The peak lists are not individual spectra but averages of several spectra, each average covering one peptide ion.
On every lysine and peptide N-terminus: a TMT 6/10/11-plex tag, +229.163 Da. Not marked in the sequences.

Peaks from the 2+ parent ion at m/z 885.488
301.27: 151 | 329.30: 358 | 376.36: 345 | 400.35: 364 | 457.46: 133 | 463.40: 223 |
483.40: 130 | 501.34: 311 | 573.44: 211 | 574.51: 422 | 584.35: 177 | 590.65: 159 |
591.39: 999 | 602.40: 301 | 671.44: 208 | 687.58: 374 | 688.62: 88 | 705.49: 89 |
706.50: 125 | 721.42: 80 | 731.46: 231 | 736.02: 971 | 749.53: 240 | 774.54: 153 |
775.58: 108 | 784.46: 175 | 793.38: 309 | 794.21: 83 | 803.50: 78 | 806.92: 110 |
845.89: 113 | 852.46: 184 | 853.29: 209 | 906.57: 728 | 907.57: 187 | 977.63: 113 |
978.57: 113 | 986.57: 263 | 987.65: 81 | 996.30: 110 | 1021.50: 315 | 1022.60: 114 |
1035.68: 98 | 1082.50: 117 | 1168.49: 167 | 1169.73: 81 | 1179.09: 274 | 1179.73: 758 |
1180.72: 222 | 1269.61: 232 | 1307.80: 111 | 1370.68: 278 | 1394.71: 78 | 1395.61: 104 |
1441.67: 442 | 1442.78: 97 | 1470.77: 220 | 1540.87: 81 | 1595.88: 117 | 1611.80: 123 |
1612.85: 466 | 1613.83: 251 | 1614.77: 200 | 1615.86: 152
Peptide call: VATTFDLSDQSK
Reliability: 0.99
Modified residues: only the fixed ones
Order not shown by the fragments: none
Peak assignments: y1 = 376.36, y2 = 463.40, y3 = 591.39, y4 = 706.50, y5 = 793.38, y6 = 906.57, y7 = 1021.50, y8 = 1168.49, y9 = 1269.61, y10 = 1370.68, y11 = 1441.67, b1 = 329.30, b2 = 400.35, b3 = 501.34, b4 = 602.40, b5 = 749.53, b7 = 977.63, b9 = 1179.73, b10 = 1307.80, b11 = 1394.71, y3-H2O = 573.44, b3-H2O = 483.40, b4-H2O = 584.35, b5-H2O = 731.46, a1 = 301.27, y5 isotope = 794.21, y6 isotope = 907.57, y7 isotope = 1022.60, b9 isotope = 1180.72, y11 isotope = 1442.78

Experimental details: Organism: Zea mays. Ion dissociation was performed by CID. Fragment tolerance: 0.5 m/z.